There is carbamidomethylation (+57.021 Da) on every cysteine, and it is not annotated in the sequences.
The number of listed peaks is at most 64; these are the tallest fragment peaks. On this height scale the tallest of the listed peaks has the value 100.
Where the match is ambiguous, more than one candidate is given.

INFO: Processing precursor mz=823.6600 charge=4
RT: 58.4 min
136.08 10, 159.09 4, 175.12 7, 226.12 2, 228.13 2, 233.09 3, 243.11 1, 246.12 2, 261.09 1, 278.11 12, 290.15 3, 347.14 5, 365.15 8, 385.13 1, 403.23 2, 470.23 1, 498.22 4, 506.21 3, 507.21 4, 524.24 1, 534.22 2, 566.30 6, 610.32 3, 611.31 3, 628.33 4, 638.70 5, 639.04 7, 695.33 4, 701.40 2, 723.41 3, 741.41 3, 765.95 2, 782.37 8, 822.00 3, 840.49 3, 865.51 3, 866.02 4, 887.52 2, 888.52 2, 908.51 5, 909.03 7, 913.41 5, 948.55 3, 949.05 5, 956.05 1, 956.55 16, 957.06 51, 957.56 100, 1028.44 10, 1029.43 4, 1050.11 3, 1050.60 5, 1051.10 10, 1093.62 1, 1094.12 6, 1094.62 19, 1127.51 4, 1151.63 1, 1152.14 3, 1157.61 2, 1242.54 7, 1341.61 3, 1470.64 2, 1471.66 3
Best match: QTGDLILVQNLEGPQTLEVDVDMSEYLDR as its M+1 isotope, favoured
Matched peaks:
mz,ion
175.12,y1 +R
290.15,y2 +D
403.23,y3 +L
566.30,y4 +Y
782.37,y6 +SE
913.41,y7 +M
1028.44,y8 +D
1127.51,y9 +V
1242.54,y10 +D
1341.61,y11 +V
1470.64,y12 +E
628.33,b6
741.41,b7 +L
840.49,b8 +V
506.21,y8-NH3++
385.13,b4-NH3
498.22,b5-NH3
610.32,b6-H2O
611.31,b6-NH3
723.41,b7-H2O
136.08,imm. Y

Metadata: The sample under study is from Homo sapiens. The peptides result from digestion with trypsin. Tandem mass spectra were obtained by HCD.